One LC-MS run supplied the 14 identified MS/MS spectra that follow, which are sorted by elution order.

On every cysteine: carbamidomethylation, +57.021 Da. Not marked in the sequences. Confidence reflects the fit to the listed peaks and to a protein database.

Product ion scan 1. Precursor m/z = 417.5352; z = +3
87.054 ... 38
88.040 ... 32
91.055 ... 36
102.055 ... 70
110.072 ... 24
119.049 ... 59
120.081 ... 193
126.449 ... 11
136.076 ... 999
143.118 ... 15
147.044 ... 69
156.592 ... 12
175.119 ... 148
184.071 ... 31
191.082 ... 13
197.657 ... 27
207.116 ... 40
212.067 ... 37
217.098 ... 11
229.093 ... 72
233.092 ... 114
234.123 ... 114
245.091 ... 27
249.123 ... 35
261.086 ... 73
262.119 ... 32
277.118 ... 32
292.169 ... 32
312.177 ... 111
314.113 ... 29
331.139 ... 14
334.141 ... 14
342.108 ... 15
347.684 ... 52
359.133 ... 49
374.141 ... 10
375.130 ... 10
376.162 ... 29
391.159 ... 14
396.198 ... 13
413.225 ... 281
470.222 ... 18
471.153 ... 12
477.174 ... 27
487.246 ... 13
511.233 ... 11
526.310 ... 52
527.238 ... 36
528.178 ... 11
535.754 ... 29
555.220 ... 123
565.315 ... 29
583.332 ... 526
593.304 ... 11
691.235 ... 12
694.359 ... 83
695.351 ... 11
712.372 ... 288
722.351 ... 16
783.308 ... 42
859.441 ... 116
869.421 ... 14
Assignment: YNNFEGLTHR - 0.99
Bond coverage: 8 of 9; Species: Sordaria macrospora; Measured neutral mass: 1249.584 Da; Stretches of unproven order: Y1-N2
Ions assigned:
imm(N)	87.054
imm(E)	102.055
imm(H)	110.072
imm(F)	120.081
imm(Y)	136.076
y(2)^2+	156.592
y(1)	175.119
y(3)^2+	207.116
int. NN	229.093
int. NF-CO	234.123
int. FE-CO	249.123
b(2)-NH3	261.086
int. NF	262.119
int. FE	277.118
y(5)^2+	292.169
y(2)	312.177
int. FEG	334.141
y(6)-H2O^2+	347.684
b(3)-H2O	374.141
b(3)-NH3	375.130
int. NNF	376.162
int. NFE	391.159
y(3)-NH3	396.198
y(3)	413.225
y(8)^2+	487.246
y(4)	526.310
y(9)-NH3^2+	535.754
y(5)-H2O	565.315
y(5)	583.332
y(6)-H2O	694.359
y(6)-NH3	695.351
y(6)	712.372
y(7)	859.441

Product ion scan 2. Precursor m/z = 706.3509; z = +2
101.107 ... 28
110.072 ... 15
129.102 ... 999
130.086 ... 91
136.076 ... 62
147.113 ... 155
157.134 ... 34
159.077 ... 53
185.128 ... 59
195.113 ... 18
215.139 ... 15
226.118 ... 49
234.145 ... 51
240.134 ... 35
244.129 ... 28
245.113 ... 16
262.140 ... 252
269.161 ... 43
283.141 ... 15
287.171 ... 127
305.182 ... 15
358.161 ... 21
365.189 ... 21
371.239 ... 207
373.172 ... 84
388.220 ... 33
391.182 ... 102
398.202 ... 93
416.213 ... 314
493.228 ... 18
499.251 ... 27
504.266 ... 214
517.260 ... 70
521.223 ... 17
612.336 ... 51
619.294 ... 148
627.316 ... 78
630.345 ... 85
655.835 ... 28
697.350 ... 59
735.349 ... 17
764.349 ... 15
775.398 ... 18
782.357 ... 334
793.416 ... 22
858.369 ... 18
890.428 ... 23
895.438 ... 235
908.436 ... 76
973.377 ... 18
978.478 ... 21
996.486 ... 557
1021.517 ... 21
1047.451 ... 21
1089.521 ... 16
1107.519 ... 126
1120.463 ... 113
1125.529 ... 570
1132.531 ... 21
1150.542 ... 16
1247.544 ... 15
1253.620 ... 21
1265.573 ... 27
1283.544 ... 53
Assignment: TGKETLYDLEDK - 0.99
Bond coverage: 11 of 11; Species: Sordaria macrospora; Measured neutral mass: 1410.687 Da; Stretches of unproven order: none
Ions assigned:
imm(K)	101.107
y(1)-H2O	129.102
y(1)-NH3	130.086
imm(Y)	136.076
y(1)	147.113
b(2)	159.077
int. TL	215.139
y(2)-H2O	244.129
y(2)-NH3	245.113
y(2)	262.140
b(3)-H2O	269.161
b(3)	287.171
int. DLE	358.161
y(3)-H2O	373.172
a(4)	388.220
y(3)	391.182
b(4)-H2O	398.202
b(4)	416.213
int. TLYD	493.228
b(5)-H2O	499.251
y(4)	504.266
b(5)	517.260
int. YDLE	521.223
b(6)-H2O	612.336
y(5)	619.294
y(10)^2+	627.316
b(6)	630.345
y(11)^2+	655.835
parent-H2O^2+	697.350
y(6)-H2O	764.349
b(7)-H2O	775.398
y(6)	782.357
b(7)	793.416
b(8)-H2O	890.428
y(7)	895.438
b(8)	908.436
y(8)-H2O	978.478
y(8)	996.486
b(9)	1021.517
y(9)-H2O	1107.519
y(9)	1125.529
y(10)	1253.620
b(11)	1265.573

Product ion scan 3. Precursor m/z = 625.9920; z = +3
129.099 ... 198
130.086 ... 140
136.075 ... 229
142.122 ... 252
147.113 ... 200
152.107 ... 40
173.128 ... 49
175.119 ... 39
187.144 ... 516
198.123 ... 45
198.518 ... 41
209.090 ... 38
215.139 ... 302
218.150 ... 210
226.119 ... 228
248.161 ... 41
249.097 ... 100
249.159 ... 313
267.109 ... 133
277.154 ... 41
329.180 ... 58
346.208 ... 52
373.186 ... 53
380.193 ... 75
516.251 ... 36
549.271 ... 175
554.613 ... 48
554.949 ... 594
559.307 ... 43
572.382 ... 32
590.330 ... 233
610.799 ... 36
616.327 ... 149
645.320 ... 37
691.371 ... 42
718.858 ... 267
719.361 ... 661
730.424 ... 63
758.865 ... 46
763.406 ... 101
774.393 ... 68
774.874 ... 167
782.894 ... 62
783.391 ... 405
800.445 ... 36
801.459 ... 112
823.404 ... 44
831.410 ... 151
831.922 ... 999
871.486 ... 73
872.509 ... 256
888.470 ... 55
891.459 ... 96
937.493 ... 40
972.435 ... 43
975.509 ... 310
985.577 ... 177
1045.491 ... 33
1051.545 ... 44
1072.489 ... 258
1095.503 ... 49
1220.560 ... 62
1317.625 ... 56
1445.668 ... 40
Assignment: ITPQAERPYETPFQAK - 0.99
Bond coverage: 8 of 15; Species: Sordaria macrospora; Measured neutral mass: 1874.954 Da; Stretches of unproven order: I1-T2, A5-E10, P12-F13
Ions assigned:
y(1)-NH3	130.086
imm(Y)	136.075
y(1)	147.113
a(2)	187.144
b(2)	215.139
y(2)	218.150
y(3)-NH3	329.180
y(3)	346.208
int. PFQ	373.186
y(14)^3+	554.613
y(5)	590.330
y(6)	691.371
y(12)^2+	718.858
y(13)^2+	782.894
y(14)^2+	831.410

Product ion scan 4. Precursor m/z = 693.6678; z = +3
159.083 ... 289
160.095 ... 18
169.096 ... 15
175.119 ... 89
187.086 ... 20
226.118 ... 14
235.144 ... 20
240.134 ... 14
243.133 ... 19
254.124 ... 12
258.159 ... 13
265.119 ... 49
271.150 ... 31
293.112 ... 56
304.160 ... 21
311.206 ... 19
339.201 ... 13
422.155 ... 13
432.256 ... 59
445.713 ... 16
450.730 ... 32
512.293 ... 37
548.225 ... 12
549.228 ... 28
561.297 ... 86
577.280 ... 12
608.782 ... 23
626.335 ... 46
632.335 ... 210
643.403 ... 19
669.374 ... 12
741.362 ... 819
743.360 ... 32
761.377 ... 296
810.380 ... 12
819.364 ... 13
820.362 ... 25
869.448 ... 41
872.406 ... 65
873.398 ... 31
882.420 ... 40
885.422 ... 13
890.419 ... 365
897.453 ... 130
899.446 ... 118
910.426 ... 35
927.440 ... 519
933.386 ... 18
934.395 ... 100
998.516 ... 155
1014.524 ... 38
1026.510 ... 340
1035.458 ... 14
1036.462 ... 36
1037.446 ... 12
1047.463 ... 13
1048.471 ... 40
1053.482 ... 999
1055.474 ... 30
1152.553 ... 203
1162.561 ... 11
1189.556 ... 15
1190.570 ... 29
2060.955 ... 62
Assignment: NRAGLNDWVYEEAEKER - 0.99
Bond coverage: 13 of 16; Species: Sordaria macrospora; Measured neutral mass: 2077.982 Da; Stretches of unproven order: N1-R2, A3-L5
Ions assigned:
y(1)	175.119
b(2)-NH3	254.124
int. YE-CO	265.119
b(2)	271.150
int. YE	293.112
y(2)	304.160
int. YEE	422.155
y(3)	432.256
y(7)^2+	445.713
b(5)	512.293
y(4)	561.297
b(6)	626.335
y(5)	632.335
b(7)	741.362
y(6)-H2O	743.360
y(6)	761.377
y(7)-H2O	872.406
y(7)-NH3	873.398
y(7)	890.419
a(8)	899.446
b(8)	927.440
a(9)	998.516
b(9)	1026.510
y(8)-NH3	1036.462
y(8)	1053.482
y(9)	1152.553

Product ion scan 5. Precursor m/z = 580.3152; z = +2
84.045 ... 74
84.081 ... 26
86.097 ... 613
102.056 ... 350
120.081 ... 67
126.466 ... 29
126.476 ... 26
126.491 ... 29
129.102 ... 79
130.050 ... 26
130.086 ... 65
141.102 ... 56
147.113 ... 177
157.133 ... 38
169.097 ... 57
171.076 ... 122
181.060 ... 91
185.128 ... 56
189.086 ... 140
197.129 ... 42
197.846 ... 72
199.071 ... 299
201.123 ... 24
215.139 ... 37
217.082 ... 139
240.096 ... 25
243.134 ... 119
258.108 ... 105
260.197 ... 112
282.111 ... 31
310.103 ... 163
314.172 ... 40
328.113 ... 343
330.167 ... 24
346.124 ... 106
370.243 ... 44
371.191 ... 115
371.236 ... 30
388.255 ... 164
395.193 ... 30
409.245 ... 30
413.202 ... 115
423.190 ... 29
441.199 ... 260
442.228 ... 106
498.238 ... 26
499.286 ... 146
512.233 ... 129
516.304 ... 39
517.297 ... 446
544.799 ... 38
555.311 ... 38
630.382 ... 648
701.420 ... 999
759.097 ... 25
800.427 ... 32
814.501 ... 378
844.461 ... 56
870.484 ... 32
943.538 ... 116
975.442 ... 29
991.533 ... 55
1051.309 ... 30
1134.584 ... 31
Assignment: ESELAIEQLK - 0.99
Bond coverage: 8 of 9; Species: Sordaria macrospora; Measured neutral mass: 1158.616 Da; Stretches of unproven order: E1-S2
Ions assigned:
imm(E-H2O)	84.045
imm(K-NH3)	84.081
imm(L/I)	86.097
a(1)	102.056
y(1)-H2O	129.102
y(1)-NH3	130.086
y(1)	147.113
int. LA-CO	157.133
int. LA	185.128
a(2)	189.086
b(2)-H2O	199.071
int. EL-CO	215.139
b(2)	217.082
int. EQ-H2O	240.096
int. EL	243.134
int. EQ	258.108
y(2)	260.197
int. ELA	314.172
b(3)-H2O	328.113
int. SEL	330.167
b(3)	346.124
y(3)-H2O	370.243
int. IEQ	371.191
y(3)	388.255
b(4)-H2O	441.199
int. AIEQ	442.228
y(4)-H2O	499.286
b(5)-H2O	512.233
y(4)	517.297
y(5)	630.382
y(6)	701.420
y(7)	814.501
y(8)	943.538

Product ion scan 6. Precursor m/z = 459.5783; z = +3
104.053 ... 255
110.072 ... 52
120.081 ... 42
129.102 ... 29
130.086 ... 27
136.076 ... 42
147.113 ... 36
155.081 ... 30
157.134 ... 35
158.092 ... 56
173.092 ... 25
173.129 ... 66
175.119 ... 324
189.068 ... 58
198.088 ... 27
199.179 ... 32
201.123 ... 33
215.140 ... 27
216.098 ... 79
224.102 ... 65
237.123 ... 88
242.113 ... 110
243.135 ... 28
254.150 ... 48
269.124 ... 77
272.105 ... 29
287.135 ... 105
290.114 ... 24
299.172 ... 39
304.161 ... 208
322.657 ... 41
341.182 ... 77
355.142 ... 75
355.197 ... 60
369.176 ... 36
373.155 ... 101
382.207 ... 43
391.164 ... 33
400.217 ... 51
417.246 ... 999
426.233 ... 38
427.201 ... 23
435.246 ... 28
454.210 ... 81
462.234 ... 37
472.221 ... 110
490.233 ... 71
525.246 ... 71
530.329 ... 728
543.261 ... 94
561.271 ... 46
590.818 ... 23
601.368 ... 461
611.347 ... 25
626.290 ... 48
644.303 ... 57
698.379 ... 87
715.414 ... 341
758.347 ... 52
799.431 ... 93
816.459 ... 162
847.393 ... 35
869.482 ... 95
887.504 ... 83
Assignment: MGTTVATNALLER - 0.99
Bond coverage: 11 of 12; Species: Sordaria macrospora; Measured neutral mass: 1375.713 Da; Stretches of unproven order: M1-G2
Ions assigned:
imm(M)	104.053
int. AT-H2O	155.081
y(1)-NH3	158.092
int. AT	173.092
int. TV-CO	173.129
y(1)	175.119
b(2)	189.068
int. TN-H2O	198.088
int. TV	201.123
int. LE-CO	215.140
int. TN	216.098
int. LE	243.135
b(3)-H2O	272.105
y(2)-NH3	287.135
b(3)	290.114
int. NAL	299.172
y(2)	304.161
b(4)-H2O	373.155
b(4)	391.164
y(3)-NH3	400.217
y(3)	417.246
y(8)-H2O^2+	435.246
b(5)-H2O	472.221
b(5)	490.233
y(4)	530.329
b(6)-H2O	543.261
b(6)	561.271
y(5)	601.368
b(7)-H2O	644.303
y(6)-NH3	698.379
y(6)	715.414
b(8)-H2O	758.347
y(7)-NH3	799.431
y(7)	816.459
b(9)	847.393
y(8)-H2O	869.482
y(8)	887.504

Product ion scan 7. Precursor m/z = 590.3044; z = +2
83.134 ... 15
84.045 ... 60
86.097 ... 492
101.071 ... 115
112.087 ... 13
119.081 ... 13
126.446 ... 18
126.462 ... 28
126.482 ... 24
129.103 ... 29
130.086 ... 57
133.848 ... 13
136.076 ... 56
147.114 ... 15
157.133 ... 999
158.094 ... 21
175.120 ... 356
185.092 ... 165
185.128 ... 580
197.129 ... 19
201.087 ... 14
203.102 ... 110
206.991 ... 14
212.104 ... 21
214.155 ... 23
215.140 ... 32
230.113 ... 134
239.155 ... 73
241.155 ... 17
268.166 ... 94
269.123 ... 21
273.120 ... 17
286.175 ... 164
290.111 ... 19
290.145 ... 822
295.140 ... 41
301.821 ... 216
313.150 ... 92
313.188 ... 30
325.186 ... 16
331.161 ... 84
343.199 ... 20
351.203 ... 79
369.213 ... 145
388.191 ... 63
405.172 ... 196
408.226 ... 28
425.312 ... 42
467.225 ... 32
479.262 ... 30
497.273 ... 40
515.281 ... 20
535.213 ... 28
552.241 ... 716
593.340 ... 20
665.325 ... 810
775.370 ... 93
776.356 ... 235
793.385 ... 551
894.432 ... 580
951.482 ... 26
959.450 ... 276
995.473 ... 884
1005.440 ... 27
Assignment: ALTTQIFDDR - 0.99
Bond coverage: 8 of 9; Species: Sordaria macrospora; Measured neutral mass: 1178.594 Da; Stretches of unproven order: A1-L2
Ions assigned:
imm(Q-NH3)	84.045
imm(L/I)	86.097
imm(Q)	101.071
imm(R-NH3)	112.087
a(2)	157.133
y(1)-NH3	158.094
y(1)	175.120
int. TT-H2O	185.092
b(2)	185.128
int. LT-H2O	197.129
int. TT	203.102
int. TQ-H2O	212.104
int. LT	215.140
int. TQ	230.113
b(3)-H2O	268.166
y(2)-NH3	273.120
b(3)	286.175
y(2)	290.145
int. TTQ-H2O	313.150
int. TQI-H2O	325.186
int. TTQ	331.161
int. TQI	343.199
b(4)-H2O	369.213
y(6)-H2O^2+	388.191
y(3)	405.172
b(5)-H2O	497.273
b(5)	515.281
y(4)-NH3	535.213
y(4)	552.241
y(5)	665.325
y(6)-H2O	775.370
y(6)-NH3	776.356
y(6)	793.385
y(7)	894.432
y(8)	995.473

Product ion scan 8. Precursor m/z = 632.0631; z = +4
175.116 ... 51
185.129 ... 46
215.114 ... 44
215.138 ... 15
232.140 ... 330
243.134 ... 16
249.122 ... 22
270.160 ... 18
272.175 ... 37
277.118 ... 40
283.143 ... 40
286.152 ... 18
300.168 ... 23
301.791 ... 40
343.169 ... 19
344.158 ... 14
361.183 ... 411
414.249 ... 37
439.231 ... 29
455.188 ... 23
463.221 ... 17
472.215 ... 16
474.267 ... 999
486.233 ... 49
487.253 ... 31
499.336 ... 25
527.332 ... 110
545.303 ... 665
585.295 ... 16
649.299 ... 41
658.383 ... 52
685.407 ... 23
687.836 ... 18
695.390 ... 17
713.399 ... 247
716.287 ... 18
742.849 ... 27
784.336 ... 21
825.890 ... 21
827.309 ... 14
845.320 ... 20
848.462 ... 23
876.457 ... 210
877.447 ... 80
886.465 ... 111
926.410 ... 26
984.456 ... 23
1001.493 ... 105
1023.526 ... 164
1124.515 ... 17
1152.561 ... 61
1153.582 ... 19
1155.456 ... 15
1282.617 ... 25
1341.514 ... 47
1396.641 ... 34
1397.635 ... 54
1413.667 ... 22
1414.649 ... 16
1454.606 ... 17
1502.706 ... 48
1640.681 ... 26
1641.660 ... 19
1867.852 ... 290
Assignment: KVWLGEYFEEDKDGGNLALEGR - 0.99
Bond coverage: 15 of 21; Species: Sordaria macrospora; Measured neutral mass: 2524.223 Da; Stretches of unproven order: K1-W3, G5-E6, E10-D11, G14-N16
Ions assigned:
y(1)	175.116
int. LA	185.129
y(2)-NH3	215.114
int. LE-CO	215.138
y(2)	232.140
int. LE	243.134
int. FE-CO	249.122
int. WL-CO	272.175
int. FE	277.118
int. VW	286.152
int. WL	300.168
y(3)-H2O	343.169
y(3)-NH3	344.158
y(3)	361.183
b(3)	414.249
int. LGEY	463.221
y(4)	474.267
int. WLGE	486.233
a(4)	499.336
b(4)	527.332
y(5)	545.303
y(6)	658.383
b(6)-H2O	695.390
b(6)	713.399
y(14)-H2O^2+	742.849
a(7)	848.462
b(7)	876.457
y(9)	886.465
y(10)-NH3	984.456
y(10)	1001.493
b(8)	1023.526
b(9)	1152.561
b(11)	1396.641
b(11) 13C	1397.635
y(14)	1502.706
b(16)	1867.852

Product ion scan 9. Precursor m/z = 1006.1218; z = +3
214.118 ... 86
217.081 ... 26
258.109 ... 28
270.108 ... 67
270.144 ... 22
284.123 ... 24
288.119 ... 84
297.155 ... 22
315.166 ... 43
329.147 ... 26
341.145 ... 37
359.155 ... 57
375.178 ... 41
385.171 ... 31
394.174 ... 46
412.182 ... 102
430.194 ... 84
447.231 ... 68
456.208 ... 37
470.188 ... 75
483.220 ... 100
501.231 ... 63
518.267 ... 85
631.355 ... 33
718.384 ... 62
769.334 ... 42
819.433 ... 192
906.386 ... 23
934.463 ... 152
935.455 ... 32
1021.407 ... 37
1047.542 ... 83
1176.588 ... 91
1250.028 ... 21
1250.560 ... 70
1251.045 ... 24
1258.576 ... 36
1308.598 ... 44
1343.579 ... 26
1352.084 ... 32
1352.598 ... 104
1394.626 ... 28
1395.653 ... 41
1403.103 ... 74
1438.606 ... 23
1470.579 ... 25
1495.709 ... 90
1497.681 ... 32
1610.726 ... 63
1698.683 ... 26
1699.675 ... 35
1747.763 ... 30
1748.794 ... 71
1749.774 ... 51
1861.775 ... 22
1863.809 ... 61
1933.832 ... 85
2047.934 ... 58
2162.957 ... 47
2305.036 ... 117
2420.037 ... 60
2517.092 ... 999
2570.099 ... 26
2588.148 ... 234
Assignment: AAATDAPDAADIADHDTSMEIDTSLASANR - 0.99
Bond coverage: 16 of 29; Species: Sordaria macrospora; Measured neutral mass: 3015.344 Da; Stretches of unproven order: P7-I12, A13-D14, T17-M19, S27-R30
Ions assigned:
b(3)	214.118
int. DAA	258.109
int. ATD-H2O	270.108
int. DAP	284.123
int. ATD	288.119
b(4)-H2O	297.155
b(4)	315.166
int. AATD	359.155
int. TDAP	385.171
b(5)-H2O	412.182
b(5)	430.194
y(4)	447.231
int. PDAAD	470.188
b(6)-H2O	483.220
b(6)	501.231
y(5)	518.267
y(6)	631.355
y(7)	718.384
y(8)	819.433
y(9)	934.463
y(10)	1047.542
y(11)	1176.588
b(25)^2+	1250.028
y(24)^2+	1258.576
y(14)	1495.709
y(15)	1610.726
y(16)	1747.763
y(18)	1933.832
b(26)	2570.099

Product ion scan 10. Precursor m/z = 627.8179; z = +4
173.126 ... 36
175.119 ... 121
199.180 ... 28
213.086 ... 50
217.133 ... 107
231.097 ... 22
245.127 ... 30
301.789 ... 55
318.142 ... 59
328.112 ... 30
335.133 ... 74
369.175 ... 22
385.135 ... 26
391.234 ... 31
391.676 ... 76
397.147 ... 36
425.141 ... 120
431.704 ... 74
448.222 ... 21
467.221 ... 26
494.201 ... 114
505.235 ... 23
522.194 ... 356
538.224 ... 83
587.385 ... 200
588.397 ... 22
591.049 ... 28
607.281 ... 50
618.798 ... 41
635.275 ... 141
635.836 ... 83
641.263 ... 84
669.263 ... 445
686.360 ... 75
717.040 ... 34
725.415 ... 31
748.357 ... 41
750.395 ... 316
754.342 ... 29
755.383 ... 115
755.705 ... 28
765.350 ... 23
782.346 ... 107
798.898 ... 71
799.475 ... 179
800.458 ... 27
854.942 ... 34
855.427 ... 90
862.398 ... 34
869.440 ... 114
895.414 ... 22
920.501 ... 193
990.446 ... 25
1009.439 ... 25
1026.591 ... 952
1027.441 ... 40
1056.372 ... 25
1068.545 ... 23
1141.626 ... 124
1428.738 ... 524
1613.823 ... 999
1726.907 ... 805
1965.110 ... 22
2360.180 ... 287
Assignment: FPDDGHILNAGTEDARPDLVSLR - 0.99
Bond coverage: 15 of 22; Species: Sordaria macrospora; Measured neutral mass: 2507.242 Da; Stretches of unproven order: D4-H6, A15-R16, P17-D18, L19-L22
Ions assigned:
y(1)	175.119
int. PD	213.086
a(2)	217.133
int. TE	231.097
b(2)	245.127
int. PDD	328.112
b(6)^2+	335.133
int. PDDG	385.135
y(7)-H2O^2+	391.234
b(7)^2+	391.676
int. DDGH	425.141
b(8)^2+	448.222
b(9)^2+	505.235
int. PDDGH	522.194
y(5)	587.385
y(22)^4+	591.049
int. PDDGHI	635.275
y(11)^2+	635.836
a(6)	641.263
b(6)	669.263
y(12)^2+	686.360
y(20)^3+	717.040
y(14)^2+	750.395
y(21)^3+	755.383
b(7)	782.346
y(15)-NH3^2+	798.898
y(7)	799.475
y(16)-H2O^2+	854.942
b(8)	895.414
y(17)^2+	920.501
y(9)	1026.591
y(10)	1141.626
y(13)	1428.738
y(15)	1613.823
y(16)	1726.907

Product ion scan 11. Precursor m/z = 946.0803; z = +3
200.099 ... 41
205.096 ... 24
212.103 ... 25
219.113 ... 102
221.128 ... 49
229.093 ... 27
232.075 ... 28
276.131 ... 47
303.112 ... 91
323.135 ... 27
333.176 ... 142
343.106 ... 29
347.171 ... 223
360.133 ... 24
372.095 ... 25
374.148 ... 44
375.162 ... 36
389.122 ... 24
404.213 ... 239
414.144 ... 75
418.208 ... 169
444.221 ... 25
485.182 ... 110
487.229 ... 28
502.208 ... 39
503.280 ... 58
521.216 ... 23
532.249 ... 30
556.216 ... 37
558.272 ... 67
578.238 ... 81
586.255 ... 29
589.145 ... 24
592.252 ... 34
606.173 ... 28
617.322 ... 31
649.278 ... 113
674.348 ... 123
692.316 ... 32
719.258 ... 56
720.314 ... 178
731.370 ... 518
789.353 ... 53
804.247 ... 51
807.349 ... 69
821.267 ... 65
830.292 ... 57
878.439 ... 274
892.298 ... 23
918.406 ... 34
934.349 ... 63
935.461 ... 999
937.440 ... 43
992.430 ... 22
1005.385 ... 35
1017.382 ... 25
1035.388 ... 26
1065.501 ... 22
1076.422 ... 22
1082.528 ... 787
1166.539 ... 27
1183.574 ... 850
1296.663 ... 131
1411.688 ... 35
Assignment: AFQACAASQGCCNNLTFGFGGNVAGEK - 0.99
Bond coverage: 19 of 26; Species: Sordaria macrospora; Measured neutral mass: 2835.219 Da; Stretches of unproven order: A1-F2, Q9-G10, C11-N14, G25-K27
Ions assigned:
int. FG	205.096
b(2)	219.113
int. NN	229.093
int. AC	232.075
int. ACA	303.112
y(3)	333.176
b(3)	347.171
int. QAC	360.133
int. ACAA	374.148
int. CNN	389.122
y(4)	404.213
b(4)	418.208
int. CNNL	502.208
y(5)	503.280
b(5)	578.238
y(6)	617.322
b(6)	649.278
y(7)	674.348
a(7)	692.316
b(7)	720.314
y(8)	731.370
b(8)	807.349
y(9)	878.439
y(10)	935.461
b(10)	992.430
y(11)-NH3	1065.501
y(11)	1082.528
y(12)-NH3	1166.539
y(12)	1183.574
y(13)	1296.663

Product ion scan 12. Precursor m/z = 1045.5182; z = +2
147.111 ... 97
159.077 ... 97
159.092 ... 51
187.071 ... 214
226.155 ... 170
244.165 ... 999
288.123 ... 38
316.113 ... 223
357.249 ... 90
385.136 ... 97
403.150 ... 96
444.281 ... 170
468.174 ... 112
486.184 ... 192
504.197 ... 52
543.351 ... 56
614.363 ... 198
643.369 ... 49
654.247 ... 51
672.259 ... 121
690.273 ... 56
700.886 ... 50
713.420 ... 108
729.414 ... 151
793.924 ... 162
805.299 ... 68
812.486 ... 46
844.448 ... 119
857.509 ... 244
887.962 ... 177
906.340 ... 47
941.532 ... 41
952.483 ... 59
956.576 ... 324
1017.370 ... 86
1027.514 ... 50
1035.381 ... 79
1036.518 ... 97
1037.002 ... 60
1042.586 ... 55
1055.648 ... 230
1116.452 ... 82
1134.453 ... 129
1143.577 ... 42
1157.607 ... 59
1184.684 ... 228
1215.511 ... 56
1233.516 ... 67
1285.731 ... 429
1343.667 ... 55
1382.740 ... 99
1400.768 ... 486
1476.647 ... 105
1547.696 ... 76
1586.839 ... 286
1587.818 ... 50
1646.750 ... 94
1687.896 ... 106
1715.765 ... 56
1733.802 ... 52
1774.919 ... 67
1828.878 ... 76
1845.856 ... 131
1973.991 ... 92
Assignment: DAESTWDTEVVKDAVSLPK - 0.99
Bond coverage: 17 of 18; Species: Sordaria macrospora; Measured neutral mass: 2089.022 Da; Stretches of unproven order: D1-A2
Ions assigned:
y(1)	147.111
a(2)	159.077
imm(W)	159.092
b(2)	187.071
y(2)-H2O	226.155
y(2)	244.165
a(3)	288.123
b(3)	316.113
y(3)	357.249
b(4)-H2O	385.136
b(4)	403.150
y(4)	444.281
b(5)-H2O	486.184
b(5)	504.197
y(5)	543.351
y(12)^2+	643.369
b(6)-H2O	672.259
b(6)	690.273
y(13)^2+	700.886
y(7)	729.414
y(14)^2+	793.924
b(7)	805.299
y(15)^2+	844.448
y(8)	857.509
y(16)^2+	887.962
b(8)	906.340
y(17)^2+	952.483
y(9)	956.576
b(9)-H2O	1017.370
b(9)	1035.381
parent-H2O^2+	1036.518
parent-NH3^2+	1037.002
y(10)	1055.648
b(10)-H2O	1116.452
b(10)	1134.453
y(11)	1184.684
b(11)-H2O	1215.511
b(11)	1233.516
y(12)	1285.731
y(13)-H2O	1382.740
y(13)	1400.768
b(13)	1476.647
b(14)	1547.696
y(14)	1586.839
b(15)	1646.750
y(15)	1687.896
b(16)-H2O	1715.765
b(16)	1733.802
y(16)	1774.919
b(17)-H2O	1828.878

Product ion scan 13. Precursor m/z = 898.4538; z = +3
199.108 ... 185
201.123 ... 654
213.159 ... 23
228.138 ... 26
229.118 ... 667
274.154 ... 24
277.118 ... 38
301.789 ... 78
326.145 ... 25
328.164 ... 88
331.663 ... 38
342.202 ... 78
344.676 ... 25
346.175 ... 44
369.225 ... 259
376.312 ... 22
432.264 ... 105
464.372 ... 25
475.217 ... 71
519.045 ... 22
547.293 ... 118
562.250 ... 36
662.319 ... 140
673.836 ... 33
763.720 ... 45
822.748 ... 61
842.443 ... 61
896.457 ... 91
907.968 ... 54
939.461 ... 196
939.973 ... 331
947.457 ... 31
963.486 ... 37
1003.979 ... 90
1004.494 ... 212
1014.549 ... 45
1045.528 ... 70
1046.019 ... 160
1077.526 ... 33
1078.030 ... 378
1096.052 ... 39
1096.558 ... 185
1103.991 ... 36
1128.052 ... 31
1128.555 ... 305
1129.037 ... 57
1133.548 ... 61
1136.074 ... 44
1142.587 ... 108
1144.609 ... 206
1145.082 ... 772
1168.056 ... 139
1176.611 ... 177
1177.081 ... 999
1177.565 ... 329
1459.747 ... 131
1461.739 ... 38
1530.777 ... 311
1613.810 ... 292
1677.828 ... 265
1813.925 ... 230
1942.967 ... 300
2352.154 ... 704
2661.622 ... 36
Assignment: DLLPTFESLM[Oxidation]ALTNLAAVDDDTRR - 0.99
Bond coverage: 14 of 23; Species: Sordaria macrospora; Measured neutral mass: 2692.340 Da; Stretches of unproven order: D1-L2, S8-L9, T13-A16, A17-D19, T22-R24
Ions assigned:
a(2)	201.123
b(2)	229.118
y(4)^2+	274.154
int. PTF-H2O	328.164
y(5)^2+	331.663
b(3)	342.202
int. PTF	346.175
y(3)	432.264
int. PTFE	475.217
y(4)	547.293
int. PTFES	562.250
y(5)	662.319
y(12)^2+	673.836
y(17)^2+	939.461
y(8)	947.457
y(18)^2+	1003.979
y(19)-CH4SO^2+	1045.528
y(19)^2+	1077.526
y(20)-CH4SO^2+	1096.052
y(20)^2+	1128.052
y(21)-NH3^2+	1168.056
y(13)	1459.747
y(14)	1530.777
y(15)	1677.828
y(17)-CH4SO	1813.925
y(18)-CH4SO	1942.967
y(21)	2352.154

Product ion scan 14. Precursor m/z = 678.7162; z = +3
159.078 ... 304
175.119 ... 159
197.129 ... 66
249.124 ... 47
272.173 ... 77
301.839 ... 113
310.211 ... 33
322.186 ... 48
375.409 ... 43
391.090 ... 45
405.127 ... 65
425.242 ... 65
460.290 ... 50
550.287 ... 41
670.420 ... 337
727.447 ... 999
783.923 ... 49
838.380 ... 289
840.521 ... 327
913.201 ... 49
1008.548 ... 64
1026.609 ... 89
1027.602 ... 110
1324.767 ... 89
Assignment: SAQPVIDPSLWLGPLSVVR - 0.90
Bond coverage: 7 of 18; Species: Sordaria macrospora; Measured neutral mass: 2033.127 Da; Stretches of unproven order: S1-A2, Q3-L10, P14-L15, S16-V18
Ions assigned:
b(2)	159.078
y(1)	175.119
int. PV	197.129
int. PVI	310.211
int. PVID	425.242
y(4)	460.290
y(6)	670.420
y(7)	727.447
y(8)	840.521
b(10)	1008.548
y(9)	1026.609

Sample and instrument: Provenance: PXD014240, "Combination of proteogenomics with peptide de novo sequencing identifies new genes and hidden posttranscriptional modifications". The sample comes from Sordaria macrospora. Sample details: strain: R19027 (wild type); genotype: wild type; genome: PRJNA391581; material: mycelium; time: 7 days; medium: BMM liquid medium; method: trypsin digestion, pH 8. Digested with trypsin.